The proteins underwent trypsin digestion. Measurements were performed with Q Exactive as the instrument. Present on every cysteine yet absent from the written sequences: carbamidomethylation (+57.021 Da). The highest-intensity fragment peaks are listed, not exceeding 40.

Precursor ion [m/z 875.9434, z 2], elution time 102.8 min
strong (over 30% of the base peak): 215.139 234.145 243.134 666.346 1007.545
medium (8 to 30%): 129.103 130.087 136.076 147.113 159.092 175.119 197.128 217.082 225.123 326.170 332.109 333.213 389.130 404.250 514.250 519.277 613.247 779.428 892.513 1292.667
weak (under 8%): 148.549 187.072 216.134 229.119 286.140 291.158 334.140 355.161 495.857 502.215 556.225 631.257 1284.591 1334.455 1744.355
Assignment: ELTDDGIDIIFDAVSK
How sure: 0.99
Mods: none; Elemental formula: C77H123N17O29; Error: +2.8 ppm; Explained intensity: 84%; Cleavages seen: 12 of 15; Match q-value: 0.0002; Neutral mass: 1749.872 Da
Labelled peaks:
* 129.103 = y1-H2O
* 130.087 = y1-NH3
* 147.113 = y1
* 187.072 = int(DA)
* 215.139 = a2
* 216.134 = y2-H2O
* 217.082 = int(TD)
* 225.123 = b2-H2O
* 229.119 = int(ID)
* 234.145 = y2
* 243.134 = b2
* 286.140 = int(DGI)
* 326.170 = b3-H2O
* 332.109 = int(TDD)
* 333.213 = y3
* 334.140 = int(FDA)
* 389.130 = int(TDDG)
* 404.250 = y4
* 519.277 = y5
* 556.225 = b5-H2O
* 613.247 = b6-H2O
* 631.257 = b6
* 666.346 = y6
* 779.428 = y7
* 892.513 = y8
* 1007.545 = y9
* 1292.667 = y12